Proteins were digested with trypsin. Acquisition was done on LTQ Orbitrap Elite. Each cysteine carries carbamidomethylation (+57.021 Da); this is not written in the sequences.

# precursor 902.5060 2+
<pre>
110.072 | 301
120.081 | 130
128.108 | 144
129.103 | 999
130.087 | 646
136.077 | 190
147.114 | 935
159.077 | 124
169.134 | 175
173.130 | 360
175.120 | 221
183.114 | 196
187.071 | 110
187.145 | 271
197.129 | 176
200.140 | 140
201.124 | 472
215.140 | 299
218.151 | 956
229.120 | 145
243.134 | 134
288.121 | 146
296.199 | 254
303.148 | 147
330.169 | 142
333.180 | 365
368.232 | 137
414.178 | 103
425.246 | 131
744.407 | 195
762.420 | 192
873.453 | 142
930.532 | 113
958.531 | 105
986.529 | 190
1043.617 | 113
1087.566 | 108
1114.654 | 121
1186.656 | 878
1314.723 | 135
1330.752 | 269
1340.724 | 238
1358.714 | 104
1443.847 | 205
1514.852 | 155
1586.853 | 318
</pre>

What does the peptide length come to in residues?
16 amino acid residues.

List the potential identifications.
VTLEYRPVIDATLDAK
Match confidence: 99%

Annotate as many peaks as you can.
129.10  y1-H2O
130.09  y1-NH3
136.08  immonium Y
147.11  y1
159.08  int DA-CO
169.13  int PV-CO
173.13  a2
183.11  b2-H2O
187.07  int DA
187.15  int TL-CO
197.13  int PV
200.14  y2-H2O
201.12  b2
215.14  int TL
218.15  y2
229.12  int ID
243.13  int LE
288.12  int DAT
296.20  b3-H2O
330.17  int TLD
333.18  y3
425.25  b4-H2O
744.41  b6-H2O
762.42  b6
1186.66  b10
1340.72  b12-H2O
1586.85  b14

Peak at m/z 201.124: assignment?
The identity of the m/z 201.124 peak is b2: the first 2 residues (VT), charge 1+.

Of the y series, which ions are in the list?
y1, y2 and y3.

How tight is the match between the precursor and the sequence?
The m/z calculates to 902.4962, so the error is +10.9 ppm.

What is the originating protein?
Succinate dehydrogenase flavoprotein subunit 1 SDH1 (CSKR_112810, A0A8T1MTS0, Clonorchis sinensis), residues 624 to 639.